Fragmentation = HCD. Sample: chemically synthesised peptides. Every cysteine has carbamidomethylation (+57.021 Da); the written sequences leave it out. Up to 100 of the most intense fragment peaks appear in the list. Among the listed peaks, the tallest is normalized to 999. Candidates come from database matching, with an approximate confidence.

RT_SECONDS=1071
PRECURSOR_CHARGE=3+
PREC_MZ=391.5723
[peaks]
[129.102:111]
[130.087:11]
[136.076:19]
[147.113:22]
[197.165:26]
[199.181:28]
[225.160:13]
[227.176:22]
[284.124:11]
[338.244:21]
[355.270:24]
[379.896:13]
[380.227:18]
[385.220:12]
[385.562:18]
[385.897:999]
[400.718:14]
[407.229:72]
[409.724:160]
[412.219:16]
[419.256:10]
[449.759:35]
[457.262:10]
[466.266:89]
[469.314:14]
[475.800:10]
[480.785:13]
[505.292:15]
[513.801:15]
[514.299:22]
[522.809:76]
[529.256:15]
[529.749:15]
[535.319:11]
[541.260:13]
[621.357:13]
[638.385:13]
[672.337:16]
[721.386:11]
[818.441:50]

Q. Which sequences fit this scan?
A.
  KILPGEKPYK	99%

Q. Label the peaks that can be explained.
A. 147.11 y1 +K, 407.23 y3 +PY, 535.32 y4 +K, 721.39 y6 +GE, 818.44 y7 +P, 409.72 y7^2+, 466.27 y8^2+ +L, 522.81 y9^2+ +I, 355.27 b3 +KIL, 638.39 b6 +PGE, 513.80 b9^2+ +KPY, 129.10 y1-H2O, 130.09 y1-NH3, 400.72 y7-H2O^2+, 457.26 y8-H2O^2+, 514.30 y9-NH3^2+, 225.16 b2-NH3, 338.24 b3-NH3, 621.36 b6-NH3, 505.29 b9-NH3^2+, 385.90 p-NH3^3+, 199.18 int. IL-CO, 227.18 int. IL, 284.12 int. PGE, 412.22 int. PGEK, 672.34 int. PGEKPY, 136.08 Imm-Y

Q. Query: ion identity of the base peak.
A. What appears at m/z 385.897 is p-NH3^3+, namely the whole peptide after loss of ammonia.

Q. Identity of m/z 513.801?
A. The identity of the m/z 513.801 peak is b9^2+: the first 9 residues (KILPGEKPY), charge 2+.